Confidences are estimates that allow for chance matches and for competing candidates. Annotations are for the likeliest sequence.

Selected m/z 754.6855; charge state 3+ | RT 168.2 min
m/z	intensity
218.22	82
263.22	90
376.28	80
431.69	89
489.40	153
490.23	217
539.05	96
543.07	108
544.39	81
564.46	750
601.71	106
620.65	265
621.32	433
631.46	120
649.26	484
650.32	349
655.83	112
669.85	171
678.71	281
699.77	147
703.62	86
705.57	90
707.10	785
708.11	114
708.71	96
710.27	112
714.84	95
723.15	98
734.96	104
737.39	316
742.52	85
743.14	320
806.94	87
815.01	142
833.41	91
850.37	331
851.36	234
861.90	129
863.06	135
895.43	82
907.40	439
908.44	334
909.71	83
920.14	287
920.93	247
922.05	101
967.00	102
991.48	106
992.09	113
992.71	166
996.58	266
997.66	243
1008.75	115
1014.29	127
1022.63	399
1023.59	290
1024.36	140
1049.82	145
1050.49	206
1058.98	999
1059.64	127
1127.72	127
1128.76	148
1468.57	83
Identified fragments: 1058.98 [b17(2+)]; 707.10 [b11(2+)]; 564.46 [b8(2+)]; 649.26 [b4]; 907.40 [y8]; 1022.63 [y9 or b16(2+)]; 850.37 [y7]; 678.71 [b10(2+)]; 996.58 [b7]; 851.36 [y7 M+1]; 1127.72 [b8]; 833.41 [b6]; 218.22 [y2]
Candidate: [TMT6plex]-NASFPSYMLDGPFC[Carbamidomethyl]DLAQ
Confidence: strong, 90%
Alternatives: -
Chemical formula: C98[13C]4H149N22[15N]O31S2; Error: +0.5 ppm; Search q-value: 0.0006; Source protein: Glucosamine-6-phosphate deaminase (PAPYR_5649, A0ABQ8UHG3); Protein positions: 747-764; Cleavage: one end was not made by the enzyme; Order taken from the database: N1-F4, P5-S6, L9-D10, P12-L16

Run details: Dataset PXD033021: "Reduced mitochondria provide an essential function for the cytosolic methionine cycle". The sample was obtained from Paratrimastix pyriformis. Recorded for this sample: material: cells; tmt channels: differential centrifugation subcellular fractions (LOPIT). Digestion of the proteins employed trypsin. Recorded with CID fragmentation (instrument: Orbitrap Fusion). MS2 resolution: low (0.5 m/z tolerance).